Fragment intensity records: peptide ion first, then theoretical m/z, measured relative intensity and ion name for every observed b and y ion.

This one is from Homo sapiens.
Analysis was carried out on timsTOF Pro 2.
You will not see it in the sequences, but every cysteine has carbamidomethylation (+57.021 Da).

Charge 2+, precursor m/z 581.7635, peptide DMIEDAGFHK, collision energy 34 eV
247.07 49 b2
284.17 100 y2
488.26 95 y4
489.20 70 b4
559.30 78 y5
674.33 30 y6
675.27 70 b6
803.37 69 y7
916.45 58 y8
1047.49 74 y9

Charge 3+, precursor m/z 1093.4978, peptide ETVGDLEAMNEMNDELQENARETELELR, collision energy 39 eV
417.25 89 y3
523.29 47 y8^2+
615.30 29 b6
615.83 74 y10^2+
659.37 32 y5
680.35 33 y11^2+
744.34 78 b7
815.38 31 b8
865.44 57 y14^2+
922.95 58 y15^2+
946.42 70 b9
1110.02 33 y18^2+
1167.04 14 y19^2+
1232.56 63 y20^2+
1268.08 100 y21^2+
1332.60 55 y22^2+
1446.65 49 y24^2+

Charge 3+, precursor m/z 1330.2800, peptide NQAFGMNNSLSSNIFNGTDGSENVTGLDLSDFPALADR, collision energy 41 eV
290.15 71 y2
314.15 69 b3
361.18 77 y3
461.21 74 b4
474.27 67 y4
642.36 38 y6
745.88 79 y14^2+
789.43 42 y7
904.45 52 y8
964.39 58 b9
988.98 100 y19^2+
991.48 8 y9
1046.50 56 y20^2+
1077.48 39 b10
1097.02 58 y21^2+
1104.57 48 y10
1125.53 43 y22^2+
1219.60 77 y11
1251.54 30 b12
1256.09 44 y24^2+
1332.68 82 y12
1369.65 37 y26^2+
1456.68 31 y28^2+
1478.67 66 b14
1625.74 50 b15

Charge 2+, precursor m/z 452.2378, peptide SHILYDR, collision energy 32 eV
290.15 100 y2
453.21 59 y3
566.29 67 y4
614.33 33 b5
679.38 35 y5

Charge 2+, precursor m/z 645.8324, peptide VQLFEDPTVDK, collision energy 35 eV
228.13 31 b2
341.22 62 b3
361.21 28 y3
559.31 54 y5
674.34 16 y6
803.38 27 y7
950.45 100 y8
1063.53 99 y9

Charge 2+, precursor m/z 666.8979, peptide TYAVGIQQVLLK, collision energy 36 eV
260.20 100 y2
265.12 49 b2
336.16 49 b3
373.28 70 y3
435.22 39 b4
472.35 41 y4
492.25 52 b5
600.41 39 y5
605.33 30 b6
728.47 19 y6
733.39 27 b7
841.55 29 y7
898.57 92 y8
997.64 19 y9
1068.68 59 y10

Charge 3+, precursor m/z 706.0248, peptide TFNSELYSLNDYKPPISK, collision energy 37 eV
234.14 44 y2
363.17 36 b3
416.75 69 y7^2+
444.28 99 y4
531.28 8 y9^2+
541.33 46 y5
579.24 42 b5
631.34 53 y11^2+
669.43 29 y6
712.87 85 y12^2+
769.42 100 y13^2+
788.37 38 b13^2+
832.49 17 y7
833.94 55 y14^2+
877.45 42 y15^2+
885.42 18 b15^2+
934.48 70 y16^2+
947.52 19 y8
1061.56 54 y9
1174.65 17 y10
1424.74 8 y12

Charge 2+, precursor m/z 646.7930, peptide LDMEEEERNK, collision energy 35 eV
417.26 78 y3
546.30 81 y4
675.34 100 y5
804.38 90 y6
933.43 60 y7
1064.47 95 y8
1179.49 68 y9

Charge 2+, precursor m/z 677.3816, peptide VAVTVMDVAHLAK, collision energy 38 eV
270.18 65 b3
331.23 89 y3
371.23 26 b4
468.29 75 y4
539.33 76 y5
601.34 49 b6
638.40 42 y6
716.36 22 b7
753.43 84 y7
884.47 83 y8
886.47 37 b9
983.53 100 y9
1084.58 35 y10
1183.65 10 y11
1254.69 10 y12

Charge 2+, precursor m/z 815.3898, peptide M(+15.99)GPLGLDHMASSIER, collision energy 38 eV
415.20 10 b4
472.22 52 b5
504.28 100 y4
585.31 69 b6
591.31 49 y5
662.35 34 y6
700.33 28 b7
793.39 42 y7
930.45 28 y8
968.43 56 b9
1045.47 57 y9
1215.58 27 y11

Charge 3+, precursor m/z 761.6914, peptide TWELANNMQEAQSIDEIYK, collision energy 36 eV
288.13 77 b2
417.18 37 b3
423.26 49 y3
530.26 84 b4
552.30 34 y4
662.33 73 y11^2+
667.33 100 y5
715.34 54 b6
727.85 38 y12^2+
829.38 50 b7
867.45 89 y7
960.42 54 b8
995.50 35 y8
998.47 24 y17^2+
1066.54 27 y9
1195.58 21 y10

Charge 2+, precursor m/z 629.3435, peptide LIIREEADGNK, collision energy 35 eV
261.16 100 y2
318.18 54 y3
433.20 44 y4
504.24 41 y5
754.45 53 b6
825.48 38 b7
918.43 30 y8
940.51 73 b8
997.53 44 b9
1031.51 62 y9
1111.57 37 b10